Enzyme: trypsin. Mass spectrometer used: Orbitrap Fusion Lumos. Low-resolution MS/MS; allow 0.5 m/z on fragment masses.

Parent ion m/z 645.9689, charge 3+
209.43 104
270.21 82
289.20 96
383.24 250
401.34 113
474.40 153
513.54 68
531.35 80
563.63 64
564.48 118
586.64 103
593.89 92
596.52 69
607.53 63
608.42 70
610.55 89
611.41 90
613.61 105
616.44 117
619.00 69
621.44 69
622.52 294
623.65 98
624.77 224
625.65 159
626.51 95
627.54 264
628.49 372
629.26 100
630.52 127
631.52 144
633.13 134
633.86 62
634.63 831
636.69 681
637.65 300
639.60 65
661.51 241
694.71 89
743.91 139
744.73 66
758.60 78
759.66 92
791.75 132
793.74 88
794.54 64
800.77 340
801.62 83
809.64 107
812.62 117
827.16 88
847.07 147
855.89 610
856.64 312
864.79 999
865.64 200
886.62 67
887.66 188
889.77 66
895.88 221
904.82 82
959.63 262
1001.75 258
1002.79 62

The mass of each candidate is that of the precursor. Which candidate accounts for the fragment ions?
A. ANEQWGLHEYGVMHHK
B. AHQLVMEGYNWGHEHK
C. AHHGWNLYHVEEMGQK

B

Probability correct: 99%
Ion assignments: 531.35 b5-H2O, 564.48 y9^2+, 607.53 y5, 622.52 y15^3+, 628.49 y10^2+, 694.71 y11^2+, 743.91 y12^2+, 800.77 y13^2+, 827.16 b14^2+, 864.79 y14^2+, 886.62 b15-H2O^2+, 895.88 b15^2+